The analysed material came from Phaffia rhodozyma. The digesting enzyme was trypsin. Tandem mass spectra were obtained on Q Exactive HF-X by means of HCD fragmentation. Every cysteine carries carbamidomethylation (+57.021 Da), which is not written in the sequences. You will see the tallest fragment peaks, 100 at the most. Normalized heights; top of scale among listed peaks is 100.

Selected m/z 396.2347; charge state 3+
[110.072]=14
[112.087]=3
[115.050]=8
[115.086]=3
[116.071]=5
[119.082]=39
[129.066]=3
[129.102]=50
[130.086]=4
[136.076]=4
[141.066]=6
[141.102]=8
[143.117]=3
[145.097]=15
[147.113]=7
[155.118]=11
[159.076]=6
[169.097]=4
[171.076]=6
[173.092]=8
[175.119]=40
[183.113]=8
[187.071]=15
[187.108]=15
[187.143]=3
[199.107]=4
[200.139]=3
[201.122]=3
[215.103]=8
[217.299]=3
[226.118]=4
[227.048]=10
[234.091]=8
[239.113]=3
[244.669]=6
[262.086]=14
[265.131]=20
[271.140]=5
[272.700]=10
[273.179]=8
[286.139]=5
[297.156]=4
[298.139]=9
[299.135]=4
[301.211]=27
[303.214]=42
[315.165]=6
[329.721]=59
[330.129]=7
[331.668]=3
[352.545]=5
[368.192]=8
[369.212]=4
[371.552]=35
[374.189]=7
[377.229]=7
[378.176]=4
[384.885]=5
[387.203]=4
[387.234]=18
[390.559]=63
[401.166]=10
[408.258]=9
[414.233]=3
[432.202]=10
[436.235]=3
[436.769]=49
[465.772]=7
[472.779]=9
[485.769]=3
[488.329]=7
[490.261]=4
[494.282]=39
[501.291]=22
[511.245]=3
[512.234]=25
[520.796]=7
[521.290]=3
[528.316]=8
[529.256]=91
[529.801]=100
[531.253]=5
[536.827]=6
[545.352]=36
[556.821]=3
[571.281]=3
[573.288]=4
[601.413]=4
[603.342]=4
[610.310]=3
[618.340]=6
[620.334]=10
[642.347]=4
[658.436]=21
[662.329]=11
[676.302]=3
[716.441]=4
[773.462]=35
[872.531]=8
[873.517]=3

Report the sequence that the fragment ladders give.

Taking the precursor at m/z 396.2347 with its charge of 3+, we get a neutral mass of 1185.682 Da.

y series | from C-terminus | start H2O + H+ (19.018):
y1 175.119: +156.101 = R
y2 303.214: +128.095 = K
y? 545.352: +242.138 = a gap that may be E + L/I, or K + N (this step gives no order)
y? 658.436: +113.084 = L/I
y? 773.462: +115.026 = D
y? 872.531: +99.069 = V
The whole peptide (MH+) lies 314.16 above the last y ion, matching a gap that may be K + W (this step gives no order)

b-ion series, N-terminus onward, starting at 1.007 (a proton):
b2 200.139: +199.132 = a gap that may be A + K (this step gives no order)
b3 315.165: +115.026 = D
b4 414.233: +99.068 = V
b5 529.256: +115.023 = D
b6 642.347: +113.091 = L/I
Subtracting water and the last b ion from MH+: 526.33 = an open gap

Partial sequence: <199.132>DVDL<242.138>KR. I and L are not distinguished.

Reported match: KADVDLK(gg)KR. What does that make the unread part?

KA weighs 199.132, for the gap of 199.132.
K(gg) weighs 242.138, for the gap of 242.138.
The whole peptide comes to 1185.683 Da, against 1185.682 measured.

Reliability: 98%
Explained peaks:
112.087	R-NH3 immonium
159.076	int. AD-CO
175.119	y1
183.113	b2-NH3
187.071	int. AD
187.108	int. DV-CO
199.107	b4-NH3++
200.139	b2
215.103	int. DV
265.131	b5++
273.179	y3++
286.139	int. ADV
297.156	b3-H2O
298.139	b3-NH3
303.214	y2
315.165	b3
329.721	y4++
330.129	int. DVD
387.234	y5++
390.559	parent-NH3+++
401.166	int. ADVD
414.233	b4
436.769	y6++
485.769	y7-NH3++
494.282	y7++
512.234	b5-NH3
520.796	y8-H2O++
521.290	y8-NH3++
529.256	b5
529.801	y8++
545.352	y3
642.347	b6
658.436	y4
773.462	y5
872.531	y6